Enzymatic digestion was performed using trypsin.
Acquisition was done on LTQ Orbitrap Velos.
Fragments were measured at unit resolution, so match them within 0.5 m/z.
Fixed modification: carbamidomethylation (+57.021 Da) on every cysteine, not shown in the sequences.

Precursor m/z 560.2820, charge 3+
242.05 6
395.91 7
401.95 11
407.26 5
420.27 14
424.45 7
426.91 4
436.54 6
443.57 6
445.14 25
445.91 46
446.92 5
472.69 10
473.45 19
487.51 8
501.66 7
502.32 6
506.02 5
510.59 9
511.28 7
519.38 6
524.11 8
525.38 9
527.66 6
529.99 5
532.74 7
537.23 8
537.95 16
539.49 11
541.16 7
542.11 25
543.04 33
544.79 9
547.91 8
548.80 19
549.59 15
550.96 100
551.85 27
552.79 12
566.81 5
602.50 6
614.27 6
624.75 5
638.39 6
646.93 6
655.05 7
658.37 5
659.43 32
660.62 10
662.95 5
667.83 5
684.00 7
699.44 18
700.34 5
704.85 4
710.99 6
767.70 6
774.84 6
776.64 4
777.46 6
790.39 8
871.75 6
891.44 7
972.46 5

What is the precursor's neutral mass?
1677.824 Da, the result of (m/z minus 1.00728) times 3.

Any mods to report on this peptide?
No, nothing to report.

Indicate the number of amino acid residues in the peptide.
Length: 15 residues.

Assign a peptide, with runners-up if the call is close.
KLKEGDSMMGEQVAR (99%)

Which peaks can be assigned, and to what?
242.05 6 n/a
395.91 7 y7++
401.95 11 n/a
407.26 5 n/a
420.27 14 n/a
424.45 7 n/a
426.91 4 n/a
436.54 6 n/a
443.57 6 n/a
445.14 25 b8++
445.91 46 n/a
446.92 5 n/a
472.69 10 n/a
473.45 19 y4
487.51 8 n/a
501.66 7 n/a
502.32 6 n/a
506.02 5 n/a
510.59 9 b9++
511.28 7 n/a
519.38 6 n/a
524.11 8 n/a
525.38 9 n/a
527.66 6 n/a
529.99 5 n/a
532.74 7 n/a
537.23 8 n/a
537.95 16 n/a
539.49 11 b10++
541.16 7 n/a
542.11 25 n/a
543.04 33 n/a
544.79 9 n/a
547.91 8 n/a
548.80 19 n/a
549.59 15 n/a
550.96 100 n/a
551.85 27 n/a
552.79 12 n/a
566.81 5 n/a
602.50 6 y5
614.27 6 n/a
624.75 5 n/a
638.39 6 n/a
646.93 6 n/a
655.05 7 n/a
658.37 5 n/a
659.43 32 y6
660.62 10 y6 M+1
662.95 5 n/a
667.83 5 b12++
684.00 7 n/a
699.44 18 n/a
700.34 5 n/a
704.85 4 n/a
710.99 6 n/a
767.70 6 n/a
774.84 6 n/a
776.64 4 n/a
777.46 6 n/a
790.39 8 y7
871.75 6 n/a
891.44 7 n/a
972.46 5 n/a

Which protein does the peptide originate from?
Prostaglandin reductase 1 (Ptgr1, P97584), residues 56 to 70.

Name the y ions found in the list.
y4, y5, y6 and y7.

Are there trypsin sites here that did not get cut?
The sequence shows 2: after K1 and K3.